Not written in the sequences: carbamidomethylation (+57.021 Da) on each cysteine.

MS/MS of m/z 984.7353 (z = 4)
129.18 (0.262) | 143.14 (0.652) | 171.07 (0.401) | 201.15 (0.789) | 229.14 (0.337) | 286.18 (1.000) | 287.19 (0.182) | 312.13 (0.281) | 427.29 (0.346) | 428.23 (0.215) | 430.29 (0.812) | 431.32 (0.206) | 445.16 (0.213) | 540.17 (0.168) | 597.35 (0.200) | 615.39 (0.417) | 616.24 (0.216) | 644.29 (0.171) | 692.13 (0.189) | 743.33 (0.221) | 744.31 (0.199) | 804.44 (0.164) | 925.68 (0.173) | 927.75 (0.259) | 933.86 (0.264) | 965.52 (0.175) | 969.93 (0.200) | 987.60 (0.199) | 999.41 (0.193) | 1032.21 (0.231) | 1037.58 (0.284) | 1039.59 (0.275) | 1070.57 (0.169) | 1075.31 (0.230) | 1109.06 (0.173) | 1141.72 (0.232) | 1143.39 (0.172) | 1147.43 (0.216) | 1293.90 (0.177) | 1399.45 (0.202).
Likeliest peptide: AVDIDTIDAQPLHEGPKIDDS[Phospho]PQDEVNSIKGKPADK
Chance of being right: 0.40
Other possibilities: AVDIDTIDAQPLHEGPKIDDSPQDEVNS[Phospho]IKGKPADK - 0.35; AVDIDT[Phospho]IDAQPLHEGPKIDDSPQDEVNSIKGKPADK - 0.10
Measured neutral mass: 3934.912 Da
Labelled peaks, taking the likeliest candidate: y1-H2O+ at 129.18 | a2+ at 143.14 | b2+ at 171.07 | b3+ at 286.18 | y4+ at 430.29 | y4+ isotope at 431.32 | b6-H2O+ or y6-H2O+ at 597.35 | y6+ at 615.39 | y6+ isotope at 616.24 | y7+ at 743.33 | y9-H2O+ at 925.68 | y26+++ at 965.52 | y28+++ at 1032.21 | y10-H2O+ at 1039.59 | y29+++ at 1070.57 | b30-H3PO4+++ or y30-H3PO4+++ at 1075.31 | y31+++ at 1141.72 | y24-H3PO4++ at 1293.90 | y25++ at 1399.45

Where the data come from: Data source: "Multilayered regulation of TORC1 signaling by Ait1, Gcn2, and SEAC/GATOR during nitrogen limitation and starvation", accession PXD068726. Species sampled: Saccharomyces cerevisiae. Proteolysis: trypsin. Data acquired on Orbitrap Fusion Lumos. MS2 resolution: low (0.5 m/z tolerance).